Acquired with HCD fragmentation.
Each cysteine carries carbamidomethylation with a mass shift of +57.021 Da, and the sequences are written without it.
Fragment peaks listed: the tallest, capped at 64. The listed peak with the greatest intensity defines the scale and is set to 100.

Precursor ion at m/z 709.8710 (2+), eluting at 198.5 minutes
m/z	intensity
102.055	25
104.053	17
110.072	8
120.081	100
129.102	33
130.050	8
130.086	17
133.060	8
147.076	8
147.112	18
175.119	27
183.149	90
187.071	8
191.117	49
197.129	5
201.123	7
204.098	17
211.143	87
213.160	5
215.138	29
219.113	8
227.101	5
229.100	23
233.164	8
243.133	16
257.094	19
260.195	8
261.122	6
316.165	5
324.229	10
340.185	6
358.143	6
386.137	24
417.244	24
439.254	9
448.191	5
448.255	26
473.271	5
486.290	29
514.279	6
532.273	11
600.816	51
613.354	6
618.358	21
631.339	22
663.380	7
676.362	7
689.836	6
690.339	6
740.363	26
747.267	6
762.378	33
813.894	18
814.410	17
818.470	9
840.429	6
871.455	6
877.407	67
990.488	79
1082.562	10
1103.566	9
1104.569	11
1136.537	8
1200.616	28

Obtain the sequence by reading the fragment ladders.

Neutral precursor mass: 1417.727 Da, from m/z 709.8710 at charge 2+.

The y series goes from the C-terminus, and its starting value is water plus a proton (19.018):
y1 175.119: +156.101 = R
y3 417.244: +242.125 = a gap that fits E + L/I, or K + N (order open)
y4 532.273: +115.029 = D
y5 631.339: +99.066 = V
y6 762.378: +131.039 = M
y7 877.407: +115.029 = D
y8 990.488: +113.081 = L/I
y9 1103.566: +113.078 = L/I
y10 1200.616: +97.050 = P
Remaining mass between the last y ion and MH+: 218.12 = a gap that fits A + F (order open)

b ladder (N-terminus first), start = proton (1.007):
b2 219.113: +218.106 = a gap that fits A + F (order open)
b3 316.165: +97.052 = P

Result: (218.106 Da)PLLDMVD(242.125 Da)R, incomplete where a mass is shown. Leu and Ile weigh the same, so both are written L.

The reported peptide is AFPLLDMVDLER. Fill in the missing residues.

The gap of 218.106 is AF, calculated 218.106.
The gap of 242.125 is LE, calculated 242.127.
Its calculated mass is 1417.728 Da, and the precursor gives 1417.727.

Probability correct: 0.99
Fragment annotation: 102.055 -> imm. E; 104.053 -> imm. M; 120.081 -> imm. F; 175.119 -> y1; 183.149 -> internal-PL-CO; 191.117 -> a2; 211.143 -> internal-PL; 215.138 -> internal-LE-CO; 219.113 -> b2; 243.133 -> internal-LE; 316.165 -> b3; 324.229 -> internal-PLL; 417.244 -> y3; 439.254 -> internal-PLLD; 532.273 -> y4; 600.816 -> y10²⁺; 631.339 -> y5; 762.378 -> y6; 877.407 -> y7; 990.488 -> y8; 1103.566 -> y9; 1104.569 -> y9 iso1; 1200.616 -> y10